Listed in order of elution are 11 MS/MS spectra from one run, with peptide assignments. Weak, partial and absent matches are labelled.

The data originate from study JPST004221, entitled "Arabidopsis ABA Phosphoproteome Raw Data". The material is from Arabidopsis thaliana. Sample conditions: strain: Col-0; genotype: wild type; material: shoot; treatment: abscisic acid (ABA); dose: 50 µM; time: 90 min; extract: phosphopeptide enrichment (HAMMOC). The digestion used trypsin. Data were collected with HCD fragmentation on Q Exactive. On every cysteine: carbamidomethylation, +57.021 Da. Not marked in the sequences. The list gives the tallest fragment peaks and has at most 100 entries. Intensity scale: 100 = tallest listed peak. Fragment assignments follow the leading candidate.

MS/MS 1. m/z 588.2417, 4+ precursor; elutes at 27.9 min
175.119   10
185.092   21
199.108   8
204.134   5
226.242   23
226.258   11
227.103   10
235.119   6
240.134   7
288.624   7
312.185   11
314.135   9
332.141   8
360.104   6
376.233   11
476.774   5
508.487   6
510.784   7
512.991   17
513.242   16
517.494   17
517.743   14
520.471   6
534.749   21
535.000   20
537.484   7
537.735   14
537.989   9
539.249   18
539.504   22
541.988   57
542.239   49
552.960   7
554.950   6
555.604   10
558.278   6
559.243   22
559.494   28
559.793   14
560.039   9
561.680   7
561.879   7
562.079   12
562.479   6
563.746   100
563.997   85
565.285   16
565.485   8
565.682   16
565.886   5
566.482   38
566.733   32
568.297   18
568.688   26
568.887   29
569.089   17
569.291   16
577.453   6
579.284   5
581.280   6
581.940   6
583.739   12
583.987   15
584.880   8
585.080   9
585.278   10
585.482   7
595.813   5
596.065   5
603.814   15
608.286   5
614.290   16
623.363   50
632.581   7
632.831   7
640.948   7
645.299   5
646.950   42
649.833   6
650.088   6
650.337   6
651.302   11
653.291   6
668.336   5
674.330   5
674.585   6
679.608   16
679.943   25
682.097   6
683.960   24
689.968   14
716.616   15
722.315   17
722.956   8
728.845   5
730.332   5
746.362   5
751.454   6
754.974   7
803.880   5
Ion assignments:
ion	m/z
y1 +R	175.119
y5	623.363
y5^2	312.185
y6 +K	751.454
y6^2	376.233
y17^3	679.608
y19^3 +PE	754.974
y19^4	566.482
b2 +SP	185.092
b3 +E	314.135
b6^2 +PHD	332.141
y9-98^2	510.784
y10-98^2	568.297
y11-98^2	603.814
y12-98^2	668.336
precursor-98^4	563.746
precursor-18^4	583.739
precursor-17^4	583.987
precursor-98^4+i	563.997
y19^4+i	566.733
y17^3+i	679.943
Ranked matches:
  SPEPHDS[Phospho]SEADS[Phospho]AEKPTHIR (confidence 0.50)
  SPEPHDSS[Phospho]EADS[Phospho]AEKPTHIR (confidence 0.45)
The peaks do not settle the modification site.

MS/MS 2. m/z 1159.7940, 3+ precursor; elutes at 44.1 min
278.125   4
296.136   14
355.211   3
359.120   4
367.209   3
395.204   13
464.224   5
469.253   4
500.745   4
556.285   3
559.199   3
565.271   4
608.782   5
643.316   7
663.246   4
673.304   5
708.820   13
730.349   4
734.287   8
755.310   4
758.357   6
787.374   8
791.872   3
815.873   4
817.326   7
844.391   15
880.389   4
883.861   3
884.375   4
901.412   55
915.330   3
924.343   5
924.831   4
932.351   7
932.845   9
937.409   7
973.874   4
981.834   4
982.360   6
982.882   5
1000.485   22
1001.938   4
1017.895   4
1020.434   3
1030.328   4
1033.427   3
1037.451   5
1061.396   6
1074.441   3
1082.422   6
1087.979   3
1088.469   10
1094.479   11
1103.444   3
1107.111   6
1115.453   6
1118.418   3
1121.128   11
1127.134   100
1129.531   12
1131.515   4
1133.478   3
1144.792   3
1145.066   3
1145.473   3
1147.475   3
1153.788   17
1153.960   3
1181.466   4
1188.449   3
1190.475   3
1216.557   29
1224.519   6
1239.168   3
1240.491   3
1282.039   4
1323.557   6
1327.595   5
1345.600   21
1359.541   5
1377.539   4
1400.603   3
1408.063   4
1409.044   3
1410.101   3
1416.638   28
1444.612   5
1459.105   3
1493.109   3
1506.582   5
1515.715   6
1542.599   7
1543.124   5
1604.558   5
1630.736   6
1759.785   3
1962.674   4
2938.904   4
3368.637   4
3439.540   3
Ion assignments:
ion	m/z
y3 +HAK	355.211
y4 +N	469.253
y5 +S	556.285
y6 +S	643.316
y7 +S	730.349
y8 +G	787.374
y9 +G	844.391
y10 +G	901.412
y11 +V	1000.485
y11^2	500.745
y12 +E	1129.531
y12^2	565.271
y13 +S	1216.557
y13^2	608.782
y14 +E	1345.600
y14^2	673.304
y15 +A	1416.638
y15^2	708.820
y16 +V	1515.715
y16^2	758.357
y17 +D	1630.736
y17^2	815.873
y18 +E	1759.785
y18^2	880.389
y19^2 +N	937.409
y20^2 +E	1001.938
y21^2 +A	1037.451
y22^2 +T	1087.979
y25^2 +EGS	1224.519
y26^2 +D	1282.039
y28^2 +AT[Phospho]	1408.063
y32^3	1107.111
b3 +ASH	296.136
b4 +V	395.204
b6 +S[Phospho]T	663.246
b7 +A	734.287
b9 +T[Phospho]D	1030.328
b15	1604.558
b18 +NED	1962.674
b18^2	981.834
y14-18	1327.595
y27-98^2	1323.557
y30-98^2	1493.109
b3-18	278.125
b5-98	464.224
b8-98	817.326
b9-98	932.351
b10-98	1061.396
b11-98	1118.418
b14-98	1377.539
b15-98	1506.582
b18-98^2	932.845
b20-98^2	1017.895
b21-98^2	1082.422
b23-98^2	1190.475
a4	367.209
precursor-98^3	1127.134
precursor-18^3	1153.788
internal-NED	359.120
Ranked matches:
  ASHVS[Phospho]TAT[Phospho]DEGSTAENEDVAESEVGGGSSSNHAK (confidence 0.90)
  ASHVST[Phospho]AT[Phospho]DEGSTAENEDVAESEVGGGSSSNHAK (confidence 0.10)
The peaks do not settle the modification site.

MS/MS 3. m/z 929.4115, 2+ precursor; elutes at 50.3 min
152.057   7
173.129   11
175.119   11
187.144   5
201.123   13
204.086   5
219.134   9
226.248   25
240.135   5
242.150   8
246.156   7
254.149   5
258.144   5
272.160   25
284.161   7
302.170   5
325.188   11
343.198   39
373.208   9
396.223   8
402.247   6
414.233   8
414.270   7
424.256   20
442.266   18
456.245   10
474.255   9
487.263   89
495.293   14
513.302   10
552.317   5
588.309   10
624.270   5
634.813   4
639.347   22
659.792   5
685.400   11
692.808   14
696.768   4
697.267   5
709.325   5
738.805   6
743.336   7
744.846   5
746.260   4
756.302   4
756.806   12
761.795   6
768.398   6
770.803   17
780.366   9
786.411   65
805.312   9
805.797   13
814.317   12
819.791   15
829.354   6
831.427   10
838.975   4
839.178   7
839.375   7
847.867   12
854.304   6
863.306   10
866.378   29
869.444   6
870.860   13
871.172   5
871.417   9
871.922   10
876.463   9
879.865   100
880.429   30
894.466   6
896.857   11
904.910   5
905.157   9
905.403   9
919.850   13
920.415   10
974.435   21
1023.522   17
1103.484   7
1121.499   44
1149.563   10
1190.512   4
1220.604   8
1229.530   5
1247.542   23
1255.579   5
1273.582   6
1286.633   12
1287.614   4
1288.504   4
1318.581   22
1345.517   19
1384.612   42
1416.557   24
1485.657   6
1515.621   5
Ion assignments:
ion	m/z
y1 +R	175.119
y2 +A	246.156
y5 +PGS	487.263
y6 +T	588.309
y8 +PT	786.411
y11 +PGT[Phospho]	1121.499
y12 +S[Phospho]	1288.504
y13 +G	1345.517
y14 +A	1416.557
y15 +V	1515.621
y17^2 +AA	829.354
b2 +TV	201.123
b3 +A	272.160
b4 +A	343.198
b5 +V	442.266
b6 +A	513.302
y8-18	768.398
y9-98	869.444
y11-98	1023.522
y11-18	1103.484
y12-98	1190.512
y13-98	1247.542
y13-98^2	624.270
y14-98	1318.581
y14-98^2	659.792
y15-98^2	709.325
y16-98^2	744.846
y17-98^2	780.366
b3-18	254.149
b4-18	325.188
b5-18	424.256
b6-18	495.293
b7-18	552.317
b8-98	639.347
b11-98	974.435
b14-98	1273.582
a2	173.129
a5	414.270
precursor-98^2	880.429
internal-VAA	242.150
Ranked matches:
  TVAAVAGS[Phospho]PGT[Phospho]PTTPGSAR (confidence 0.85)
  TVAAVAGS[Phospho]PGTPT[Phospho]TPGSAR (confidence 0.10)
The peaks do not settle the modification site.

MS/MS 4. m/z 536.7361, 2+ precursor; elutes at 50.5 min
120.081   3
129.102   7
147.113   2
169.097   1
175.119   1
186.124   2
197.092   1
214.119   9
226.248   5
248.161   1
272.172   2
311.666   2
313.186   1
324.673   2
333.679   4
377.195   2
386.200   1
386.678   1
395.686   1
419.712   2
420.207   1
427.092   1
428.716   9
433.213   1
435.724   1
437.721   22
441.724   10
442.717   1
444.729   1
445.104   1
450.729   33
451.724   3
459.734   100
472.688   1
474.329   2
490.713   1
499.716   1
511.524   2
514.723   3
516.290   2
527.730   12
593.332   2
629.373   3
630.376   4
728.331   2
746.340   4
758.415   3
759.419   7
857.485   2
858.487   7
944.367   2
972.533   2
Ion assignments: no assignments
Ranked matches: not identified
Part of the spectrum fits: VNVELNNIR (2+), giving y1 175.119, b2 214.119, b3 313.186, y4 516.290, y5 629.373, y6 758.415, y7 857.485

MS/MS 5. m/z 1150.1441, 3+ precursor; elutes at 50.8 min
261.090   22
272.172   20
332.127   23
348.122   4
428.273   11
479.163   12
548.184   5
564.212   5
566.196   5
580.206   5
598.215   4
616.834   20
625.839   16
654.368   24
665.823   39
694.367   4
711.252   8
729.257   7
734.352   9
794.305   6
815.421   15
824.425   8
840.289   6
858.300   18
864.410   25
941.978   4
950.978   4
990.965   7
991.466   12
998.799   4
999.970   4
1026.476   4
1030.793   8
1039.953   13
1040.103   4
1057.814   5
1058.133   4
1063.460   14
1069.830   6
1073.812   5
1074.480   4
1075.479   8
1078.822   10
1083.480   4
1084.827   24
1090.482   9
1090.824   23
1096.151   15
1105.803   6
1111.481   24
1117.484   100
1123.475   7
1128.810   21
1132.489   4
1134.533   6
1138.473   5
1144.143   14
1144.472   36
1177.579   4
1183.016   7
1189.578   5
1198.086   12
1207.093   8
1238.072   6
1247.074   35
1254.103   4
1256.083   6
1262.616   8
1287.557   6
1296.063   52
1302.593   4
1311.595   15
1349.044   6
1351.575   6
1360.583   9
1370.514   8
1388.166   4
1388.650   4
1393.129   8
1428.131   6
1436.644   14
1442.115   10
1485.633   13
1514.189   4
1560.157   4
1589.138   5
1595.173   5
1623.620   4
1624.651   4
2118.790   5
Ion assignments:
ion	m/z
y2 +PR	272.172
y3 +R	428.273
y5 +PE	654.368
y11^2	665.823
y12^2 +H	734.352
y14^2 +PY	864.410
y17^2 +PSS[Phospho]	1039.953
y18^2 +A	1075.479
y19^2 +N	1132.489
y20^2 +T	1183.016
y22^2 +PE	1296.063
y23^2 +E	1360.583
y24^2 +Y	1442.115
y25^2 +S	1485.633
b2 +ME	261.090
b3 +A	332.127
b4 +M[Oxidation]	479.163
b5 +S	566.196
b6 +Y	729.257
b7 +E	858.300
b12	1370.514
b18	2118.790
b27^2	1589.138
y11-98^2	616.834
y14-98^2	815.421
y17-98^2	990.965
y18-98^2	1026.476
y22-98^2	1247.074
y22-17^2	1287.557
y23-98^2	1311.595
y23-18^2	1351.575
y24-98^2	1393.129
y25-98^2	1436.644
b5-18	548.184
b6-18	711.252
b7-64	794.305
b7-18	840.289
b15-98	1623.620
b24-98^2	1349.044
precursor-98^3	1117.484
precursor-64^3	1128.810
precursor-18^3	1144.143
precursor-17^3	1144.472
internal-EAM[Oxidation]	348.122
y17-98^2+i	991.466
Ranked matches:
  MEAM[Oxidation]SYEPETNAPSS[Phospho]PYHPAGNRT[Phospho]PERPR (confidence 0.85)
  MEAM[Oxidation]SYEPETNAPS[Phospho]SPYHPAGNRT[Phospho]PERPR (confidence 0.05)
The peaks do not settle the modification site.

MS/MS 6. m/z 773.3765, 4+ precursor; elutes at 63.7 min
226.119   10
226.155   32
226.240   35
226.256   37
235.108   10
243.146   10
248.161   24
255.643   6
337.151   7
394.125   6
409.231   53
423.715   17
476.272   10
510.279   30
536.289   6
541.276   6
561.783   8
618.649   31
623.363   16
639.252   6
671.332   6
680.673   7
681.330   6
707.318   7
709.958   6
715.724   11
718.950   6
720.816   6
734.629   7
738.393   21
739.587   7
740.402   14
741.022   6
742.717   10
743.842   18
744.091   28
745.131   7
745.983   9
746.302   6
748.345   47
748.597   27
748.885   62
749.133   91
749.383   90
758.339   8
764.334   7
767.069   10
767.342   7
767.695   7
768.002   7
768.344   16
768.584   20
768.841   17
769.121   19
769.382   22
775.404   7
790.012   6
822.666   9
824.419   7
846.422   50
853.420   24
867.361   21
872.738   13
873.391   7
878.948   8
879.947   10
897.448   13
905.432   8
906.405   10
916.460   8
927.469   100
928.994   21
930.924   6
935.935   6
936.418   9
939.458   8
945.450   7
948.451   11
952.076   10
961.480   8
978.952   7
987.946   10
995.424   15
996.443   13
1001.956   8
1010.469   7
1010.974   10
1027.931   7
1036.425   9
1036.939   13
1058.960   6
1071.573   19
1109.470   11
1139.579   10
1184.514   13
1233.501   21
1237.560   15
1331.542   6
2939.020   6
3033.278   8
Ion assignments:
ion	m/z
y2 +TK	248.161
y4 +VE	476.272
y8	846.422
y8^2	423.715
y10 +PK	1071.573
y10^2	536.289
y16^2	878.948
y17^2 +P	927.469
y17^3	618.649
b5	639.252
b7 +EV	867.361
b8 +Q	995.424
b9 +N	1109.470
b10 +K	1237.560
b17^2	1010.469
b24^3	905.432
b25^3 +E	948.451
b5-98	541.276
b7-98	769.382
b8-98	897.448
b10-98	1139.579
b16-18^2	935.935
b17-98^2	961.480
b17-17^2	1001.956
precursor-98^4	748.885
precursor-17^4	769.121
precursor-98^4+i	749.133
precursor-98^4+2i	749.383
b17^2+i	1010.974
Ranked matches:
  S[Phospho]RLSDEVQNKPPEQVTMPKPGTDVETK (confidence 0.70)
  SRLS[Phospho]DEVQNKPPEQVTMPKPGTDVETK (confidence 0.20)
The peaks do not settle the modification site.

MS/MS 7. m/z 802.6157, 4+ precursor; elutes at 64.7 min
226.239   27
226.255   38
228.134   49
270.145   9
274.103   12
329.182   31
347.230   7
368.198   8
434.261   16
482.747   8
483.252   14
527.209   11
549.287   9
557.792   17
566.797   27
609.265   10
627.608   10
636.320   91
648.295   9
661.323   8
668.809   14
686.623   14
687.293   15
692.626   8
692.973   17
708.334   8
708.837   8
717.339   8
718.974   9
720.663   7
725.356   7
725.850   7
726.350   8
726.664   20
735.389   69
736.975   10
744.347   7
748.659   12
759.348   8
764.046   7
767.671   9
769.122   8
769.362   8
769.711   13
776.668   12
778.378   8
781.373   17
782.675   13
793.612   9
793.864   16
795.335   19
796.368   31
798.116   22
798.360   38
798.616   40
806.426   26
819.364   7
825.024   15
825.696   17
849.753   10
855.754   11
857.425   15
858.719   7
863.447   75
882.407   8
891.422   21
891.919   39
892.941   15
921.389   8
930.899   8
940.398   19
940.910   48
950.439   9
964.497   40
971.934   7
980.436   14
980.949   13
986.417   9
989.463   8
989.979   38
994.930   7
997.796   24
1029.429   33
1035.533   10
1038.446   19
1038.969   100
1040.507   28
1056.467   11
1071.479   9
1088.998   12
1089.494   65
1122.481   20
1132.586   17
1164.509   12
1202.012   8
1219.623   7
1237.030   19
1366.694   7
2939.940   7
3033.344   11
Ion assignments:
ion	m/z
y3 +SLK	347.230
y4 +S	434.261
y5 +D	549.287
y6 +S	636.320
y7 +V	735.389
y7^2	368.198
y8 +A	806.426
y9 +G	863.447
y10 +T	964.497
y10^2	482.747
y11 +A	1035.533
y12 +P	1132.586
y12^2	566.797
y13 +S	1219.623
y14 +F	1366.694
y25^3	855.754
y29^3	997.796
b3 +TDG	274.103
b17^2	921.389
b19^2 +FS	1038.446
b19^3	692.626
b21^2 +PA	1122.481
b21^3	748.659
b24^2 +TGA	1237.030
b24^3	825.024
y12-18^2	557.792
b19-18^2	1029.429
precursor-18^4	798.116
precursor-17^4	798.360
internal-GAV	228.134
internal-PAT	270.145
internal-TGAV	329.182
precursor-17^4+i	798.616
Ranked matches:
  TDGSTT[Phospho]PAYAHGQHHSIFSPATGAVSDSSLK (confidence 0.50)
  TDGS[Phospho]TTPAYAHGQHHSIFSPATGAVSDSSLK (confidence 0.20)
  TDGSTTPAY[Phospho]AHGQHHSIFSPATGAVSDSSLK (confidence 0.10)
  TDGST[Phospho]TPAYAHGQHHSIFSPATGAVSDSSLK (confidence 0.10)
The peaks do not settle the modification site.

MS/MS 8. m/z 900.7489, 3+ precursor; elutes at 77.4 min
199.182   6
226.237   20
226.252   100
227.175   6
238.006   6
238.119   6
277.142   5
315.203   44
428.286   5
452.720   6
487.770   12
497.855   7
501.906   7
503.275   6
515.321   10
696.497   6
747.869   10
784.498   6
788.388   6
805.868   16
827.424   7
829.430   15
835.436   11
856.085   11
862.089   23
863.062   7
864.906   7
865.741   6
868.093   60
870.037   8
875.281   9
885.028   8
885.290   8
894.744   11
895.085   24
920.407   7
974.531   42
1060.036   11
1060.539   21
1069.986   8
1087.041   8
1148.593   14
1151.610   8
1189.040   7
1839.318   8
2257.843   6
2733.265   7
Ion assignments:
ion	m/z
y3 +PAK	315.203
y4 +L	428.286
y5 +S	515.321
y9	974.531
y9^2	487.770
y11 +SS	1148.593
y20^2	1069.986
b2 +IL	227.175
b7	827.424
a2	199.182
precursor-98^3	868.093
precursor-18^3	894.744
precursor-18^3+i	895.085
Ranked matches:
  ILS[Phospho]PAHKPESSS[Phospho]GTSSPSQFSLPAK (confidence 0.25)
  ILS[Phospho]PAHKPESS[Phospho]SGTSSPSQFSLPAK (confidence 0.25)
  ILS[Phospho]PAHKPES[Phospho]SSGTSSPSQFSLPAK (confidence 0.20)
  ILS[Phospho]PAHKPESSSGT[Phospho]SSPSQFSLPAK (confidence 0.10)
The peaks do not settle the modification site.

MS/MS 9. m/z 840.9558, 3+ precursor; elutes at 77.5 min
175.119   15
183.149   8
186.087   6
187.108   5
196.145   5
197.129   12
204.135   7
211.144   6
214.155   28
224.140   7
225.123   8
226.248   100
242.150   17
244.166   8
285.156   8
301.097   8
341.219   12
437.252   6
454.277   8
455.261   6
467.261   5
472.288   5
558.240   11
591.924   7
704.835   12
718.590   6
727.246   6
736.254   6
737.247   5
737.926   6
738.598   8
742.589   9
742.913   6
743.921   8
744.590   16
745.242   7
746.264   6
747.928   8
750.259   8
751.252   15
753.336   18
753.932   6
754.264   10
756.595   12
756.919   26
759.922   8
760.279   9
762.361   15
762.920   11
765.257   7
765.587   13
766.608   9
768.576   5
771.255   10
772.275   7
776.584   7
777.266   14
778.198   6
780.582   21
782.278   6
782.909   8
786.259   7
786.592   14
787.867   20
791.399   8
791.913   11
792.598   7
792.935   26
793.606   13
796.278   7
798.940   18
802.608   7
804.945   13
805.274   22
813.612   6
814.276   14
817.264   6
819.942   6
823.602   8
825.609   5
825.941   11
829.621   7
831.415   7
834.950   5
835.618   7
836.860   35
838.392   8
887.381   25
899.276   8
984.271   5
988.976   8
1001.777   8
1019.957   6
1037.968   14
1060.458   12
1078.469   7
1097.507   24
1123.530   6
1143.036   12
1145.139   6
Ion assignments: no assignments
Ranked matches: none found

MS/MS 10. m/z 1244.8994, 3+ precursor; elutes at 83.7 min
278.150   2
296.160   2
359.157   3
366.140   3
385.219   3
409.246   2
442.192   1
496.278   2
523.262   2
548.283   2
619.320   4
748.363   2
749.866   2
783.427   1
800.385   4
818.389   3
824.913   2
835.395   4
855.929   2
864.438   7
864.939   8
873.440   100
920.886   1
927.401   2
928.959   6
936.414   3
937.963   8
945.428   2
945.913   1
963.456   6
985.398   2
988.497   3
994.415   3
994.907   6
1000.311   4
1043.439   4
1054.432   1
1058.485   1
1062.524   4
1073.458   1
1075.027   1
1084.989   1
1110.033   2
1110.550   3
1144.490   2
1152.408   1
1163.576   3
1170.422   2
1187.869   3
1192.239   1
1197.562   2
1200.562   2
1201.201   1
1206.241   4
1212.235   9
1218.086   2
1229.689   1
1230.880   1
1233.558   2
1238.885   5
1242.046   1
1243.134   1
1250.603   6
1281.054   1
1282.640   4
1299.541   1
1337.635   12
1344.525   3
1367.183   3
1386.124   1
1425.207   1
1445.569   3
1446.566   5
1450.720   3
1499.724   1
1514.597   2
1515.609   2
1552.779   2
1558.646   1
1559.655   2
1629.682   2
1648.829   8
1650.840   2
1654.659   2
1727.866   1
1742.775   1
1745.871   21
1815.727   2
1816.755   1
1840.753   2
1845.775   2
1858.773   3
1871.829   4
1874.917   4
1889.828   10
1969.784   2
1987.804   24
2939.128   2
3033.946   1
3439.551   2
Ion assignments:
ion	m/z
y3 +HTK	385.219
y4 +Y	548.283
y5 +A	619.320
y6 +E	748.363
y7 +S	835.395
y8 +Q	963.456
y9 +V	1062.524
y10 +T	1163.576
y11 +S	1250.603
y12 +S	1337.635
y13 +L	1450.720
y15 +PT	1648.829
y15^2	824.913
y16 +P	1745.871
y16^2	873.440
y17 +E	1874.917
y17^2	937.963
y23^2	1218.086
y26^2 +GLK	1367.183
b4	359.157
b9	1000.311
b11 +GL	1170.422
b14 +KTD	1514.597
b18	1858.773
b19 +E	1987.804
b19^2	994.415
b24^2	1242.046
y16-18	1727.866
y16-18^2	864.438
y17-18^2	928.959
b5-18	442.192
b11-18	1152.408
b16-18	1654.659
b18-18	1840.753
b18-18^2	920.886
b19-98	1889.828
b19-18	1969.784
b19-18^2	985.398
precursor-98^3	1212.235
precursor-18^3	1238.885
internal-PPT-18	278.150
internal-PPT	296.160
internal-PPTL	409.246
internal-PPTLS	496.278
y16-18^2+i	864.939
b14+i	1515.609
Ranked matches:
  TAGETS[Phospho]EEDGLKTDASSVEPPTLSSTVQSEAYHTK (confidence 0.55)
  TAGET[Phospho]SEEDGLKTDASSVEPPTLSSTVQSEAYHTK (confidence 0.40)
The peaks do not settle the modification site.

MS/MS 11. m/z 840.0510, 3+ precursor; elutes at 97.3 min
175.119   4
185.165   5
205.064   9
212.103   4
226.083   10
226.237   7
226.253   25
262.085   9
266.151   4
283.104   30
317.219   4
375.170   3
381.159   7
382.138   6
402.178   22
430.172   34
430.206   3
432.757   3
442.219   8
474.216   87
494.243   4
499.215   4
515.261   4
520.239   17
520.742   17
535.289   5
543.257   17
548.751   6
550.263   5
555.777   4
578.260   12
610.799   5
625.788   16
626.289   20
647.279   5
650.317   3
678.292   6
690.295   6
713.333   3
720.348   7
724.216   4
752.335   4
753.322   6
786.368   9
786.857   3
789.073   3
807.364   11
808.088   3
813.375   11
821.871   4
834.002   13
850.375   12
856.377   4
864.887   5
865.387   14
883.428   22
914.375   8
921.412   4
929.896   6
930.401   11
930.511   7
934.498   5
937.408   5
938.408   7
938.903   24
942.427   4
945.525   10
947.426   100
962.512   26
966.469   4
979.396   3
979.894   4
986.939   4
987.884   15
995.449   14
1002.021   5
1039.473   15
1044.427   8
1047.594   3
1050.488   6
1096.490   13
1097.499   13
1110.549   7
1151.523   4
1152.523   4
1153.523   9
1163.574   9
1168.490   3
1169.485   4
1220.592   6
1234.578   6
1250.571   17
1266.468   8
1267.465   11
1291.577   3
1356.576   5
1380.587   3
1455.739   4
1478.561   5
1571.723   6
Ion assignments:
ion	m/z
y1 +R	175.119
y7	753.322
y8 +P	850.375
y9 +P	947.426
y9^2	474.216
y11 +GF	1151.523
y13^2 +GM[Oxidation]	678.292
y22^2	1152.523
b3 +LTS[Phospho]	382.138
b5 +PV	578.260
b7 +SS	752.335
b9 +GQ	937.408
b10 +L	1050.488
b11 +L	1163.574
b12 +G	1220.592
b15 +M[Oxidation]GF	1571.723
y9-64	883.428
y9-17	930.401
y9-64^2	442.219
y13-64	1291.577
b6-18	647.279
a5	550.263
internal-GM[Oxidation]G	262.085
internal-LGM[Oxidation]G	375.170
Ranked matches:
  LTS[Phospho]PVSSGQLLGM[Oxidation]GFPPGM[Oxidation]ESTGR (confidence 0.85)
  LT[Phospho]SPVSSGQLLGM[Oxidation]GFPPGM[Oxidation]ESTGR (confidence 0.15)
The peaks do not settle the modification site.